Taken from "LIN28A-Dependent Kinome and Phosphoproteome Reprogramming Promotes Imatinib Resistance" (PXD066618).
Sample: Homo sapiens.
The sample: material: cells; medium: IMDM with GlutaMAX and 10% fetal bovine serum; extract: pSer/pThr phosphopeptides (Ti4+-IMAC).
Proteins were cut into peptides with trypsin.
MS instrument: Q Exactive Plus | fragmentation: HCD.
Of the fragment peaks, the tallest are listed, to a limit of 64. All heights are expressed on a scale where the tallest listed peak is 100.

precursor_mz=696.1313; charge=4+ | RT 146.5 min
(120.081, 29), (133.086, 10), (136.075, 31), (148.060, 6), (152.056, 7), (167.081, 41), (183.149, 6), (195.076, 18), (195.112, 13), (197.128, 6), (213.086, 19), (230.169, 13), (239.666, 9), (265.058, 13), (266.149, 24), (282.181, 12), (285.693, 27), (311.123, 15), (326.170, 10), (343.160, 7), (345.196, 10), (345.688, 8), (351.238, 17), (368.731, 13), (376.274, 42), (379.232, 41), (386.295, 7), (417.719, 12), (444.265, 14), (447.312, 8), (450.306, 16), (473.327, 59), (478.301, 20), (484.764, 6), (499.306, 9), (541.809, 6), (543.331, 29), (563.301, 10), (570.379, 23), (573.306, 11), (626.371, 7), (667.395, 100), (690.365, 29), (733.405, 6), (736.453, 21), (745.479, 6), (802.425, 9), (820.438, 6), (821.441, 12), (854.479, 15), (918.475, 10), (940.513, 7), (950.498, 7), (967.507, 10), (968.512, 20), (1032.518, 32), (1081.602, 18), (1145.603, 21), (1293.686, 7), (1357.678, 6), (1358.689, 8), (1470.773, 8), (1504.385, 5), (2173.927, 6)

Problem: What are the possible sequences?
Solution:
1. [TMT6plex]-DVVM[Oxidation]LDNLPDLPPALVPS[Phospho]PPK[TMT6plex] (confident)

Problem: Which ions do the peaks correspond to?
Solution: 230.169 -> cleaved tag, 266.149 -> internal PPA, 282.181 -> internal PAL, 285.693 -> y3++, 326.170 -> internal LPD, 343.160 -> internal LDN, 345.196 -> b1, 368.731 -> y5-H3PO4++, 376.274 -> y1, 379.232 -> internal LPPA, 417.719 -> y5++, 444.265 -> b2, 473.327 -> y2, 478.301 -> internal PPALV, 543.331 -> b3, 570.379 -> y3, 626.371 -> b4-CH4SO, 690.365 -> b4, 736.453 -> y5-H3PO4, 854.479 -> b6-CH4SO, 918.475 -> b6, 1032.518 -> b7, 1081.602 -> b8-CH4SO, 1145.603 -> b8, 1293.686 -> b10-CH4SO, 1357.678 -> b10, 1358.689 -> b10 iso1, 1470.773 -> b11